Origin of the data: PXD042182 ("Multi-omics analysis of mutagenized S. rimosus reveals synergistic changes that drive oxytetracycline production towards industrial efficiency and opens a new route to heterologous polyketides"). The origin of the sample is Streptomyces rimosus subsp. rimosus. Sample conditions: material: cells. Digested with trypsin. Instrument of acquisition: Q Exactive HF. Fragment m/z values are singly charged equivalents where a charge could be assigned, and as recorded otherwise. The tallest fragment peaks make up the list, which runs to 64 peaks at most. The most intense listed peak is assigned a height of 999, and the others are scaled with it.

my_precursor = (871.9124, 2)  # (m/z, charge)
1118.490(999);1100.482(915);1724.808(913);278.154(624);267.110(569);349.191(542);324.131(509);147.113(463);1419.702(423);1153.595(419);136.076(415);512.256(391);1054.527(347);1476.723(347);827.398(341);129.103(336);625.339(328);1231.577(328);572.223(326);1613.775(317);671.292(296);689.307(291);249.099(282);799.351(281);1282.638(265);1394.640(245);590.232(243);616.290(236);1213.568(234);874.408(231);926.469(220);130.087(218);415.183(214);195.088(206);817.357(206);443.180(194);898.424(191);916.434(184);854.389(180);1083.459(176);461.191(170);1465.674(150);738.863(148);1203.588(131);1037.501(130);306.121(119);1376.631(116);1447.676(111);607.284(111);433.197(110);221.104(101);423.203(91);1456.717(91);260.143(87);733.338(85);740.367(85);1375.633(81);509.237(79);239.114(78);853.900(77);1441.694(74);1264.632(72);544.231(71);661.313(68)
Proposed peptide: EHGHEVQVSDLYAMK, 0.99
Calculated mass: 1741.8094 Da | Precursor mass error: +0.5 ppm | Bonds covered: 14 of 14 | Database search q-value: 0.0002 | Source protein: Glutathione-regulated potassium-efflux system ancillary protein KefF (kefF, A0ABY3Z1J0) | Protein positions: 29-43 | Taxon: Streptomyces rimosus | Measured neutral mass: 1741.810 Da
Fragment ions: y1-H2O+ = 129.103; y1-NH3+ = 130.087; Imm-Y = 136.076; y1+ = 147.113; int. HG = 195.088; a2+ = 239.114; b2-H2O+ = 249.099; y2-H2O+ = 260.143; b2+ = 267.110; y2+ = 278.154; b3-H2O+ = 306.121; b3+ = 324.131; y3+ = 349.191; int. GHEV = 423.203; a4+ = 433.197; b4-H2O+ = 443.180; b4+ = 461.191; y4+ = 512.256; b5-H2O+ = 572.223; b5+ = 590.232; b11-H2O++ = 607.284; b11++ = 616.290; y5+ = 625.339; b6-H2O+ = 671.292; b6+ = 689.307; b13++ = 733.338; y13++ = 738.863; y6+ = 740.367; b7-H2O+ = 799.351; b7+ = 817.357; y7+ = 827.398; b8-H2O+ = 898.424; b8+ = 916.434; y8+ = 926.469; y9-NH3+ = 1037.501; y9+ = 1054.527; b10-H2O+ = 1100.482; b10+ = 1118.490; y10+ = 1153.595; b11-H2O+ = 1213.568; b11+ = 1231.577; y11-H2O+ = 1264.632; y11+ = 1282.638; b12-H2O+ = 1376.631; b12+ = 1394.640; y12+ = 1419.702; b13-H2O+ = 1447.676; b13+ = 1465.674; y13+ = 1476.723; y14+ = 1613.775